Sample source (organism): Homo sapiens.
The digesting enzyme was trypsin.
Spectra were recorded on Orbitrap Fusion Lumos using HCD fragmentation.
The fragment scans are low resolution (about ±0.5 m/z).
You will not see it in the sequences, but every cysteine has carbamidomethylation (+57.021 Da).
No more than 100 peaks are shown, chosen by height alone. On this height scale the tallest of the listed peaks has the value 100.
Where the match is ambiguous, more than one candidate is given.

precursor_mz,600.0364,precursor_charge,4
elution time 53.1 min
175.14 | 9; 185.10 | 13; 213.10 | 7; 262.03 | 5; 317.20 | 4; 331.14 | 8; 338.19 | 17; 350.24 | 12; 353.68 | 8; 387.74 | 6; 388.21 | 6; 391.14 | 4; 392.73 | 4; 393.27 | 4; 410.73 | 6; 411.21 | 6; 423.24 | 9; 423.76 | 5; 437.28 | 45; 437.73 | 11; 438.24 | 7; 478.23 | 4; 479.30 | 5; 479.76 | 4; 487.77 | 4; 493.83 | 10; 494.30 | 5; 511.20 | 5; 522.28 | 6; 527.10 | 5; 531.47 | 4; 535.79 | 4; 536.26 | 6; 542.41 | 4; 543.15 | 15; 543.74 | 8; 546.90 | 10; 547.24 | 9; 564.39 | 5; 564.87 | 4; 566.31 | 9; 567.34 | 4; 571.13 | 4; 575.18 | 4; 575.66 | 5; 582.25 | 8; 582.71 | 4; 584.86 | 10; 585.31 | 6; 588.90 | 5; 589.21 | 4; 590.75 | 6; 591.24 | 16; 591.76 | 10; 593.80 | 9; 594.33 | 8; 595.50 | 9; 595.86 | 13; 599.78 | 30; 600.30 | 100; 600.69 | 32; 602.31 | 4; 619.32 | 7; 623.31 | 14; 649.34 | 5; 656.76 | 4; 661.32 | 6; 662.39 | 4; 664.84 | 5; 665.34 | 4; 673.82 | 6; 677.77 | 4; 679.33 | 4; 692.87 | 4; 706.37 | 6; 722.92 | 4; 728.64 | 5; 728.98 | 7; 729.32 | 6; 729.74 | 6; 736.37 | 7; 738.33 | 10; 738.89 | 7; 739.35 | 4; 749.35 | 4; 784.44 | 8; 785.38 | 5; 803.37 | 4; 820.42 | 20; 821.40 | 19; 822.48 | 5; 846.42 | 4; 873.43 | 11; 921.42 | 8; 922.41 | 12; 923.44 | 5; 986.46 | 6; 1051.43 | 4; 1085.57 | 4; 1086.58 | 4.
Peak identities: {"175.14": "y1", "338.19": "y2", "437.28": "y3", "566.31": "y4", "623.31": "y5", "821.40": "y7", "922.41": "y8", "1051.43": "y9", "656.76": "y11^2+", "213.10": "b2", "350.24": "b3", "479.30": "b4", "679.33": "b6", "736.37": "b7", "873.43": "b8", "986.46": "b9", "493.83": "b9^2+", "1085.57": "b10", "543.15": "b10^2+", "593.80": "b11^2+", "673.82": "b12^2+", "738.33": "b13^2+", "803.37": "y7-H2O", "661.32": "b6-H2O", "567.34": "y4 iso1", "822.48": "y7 iso1", "923.44": "y8 iso1"}
Call: VLHEAEGHIVTCETN(-17.03)TGEVYR
Assignment confidence: 70%
Lower-ranked matches: another sequence or form, probability 30%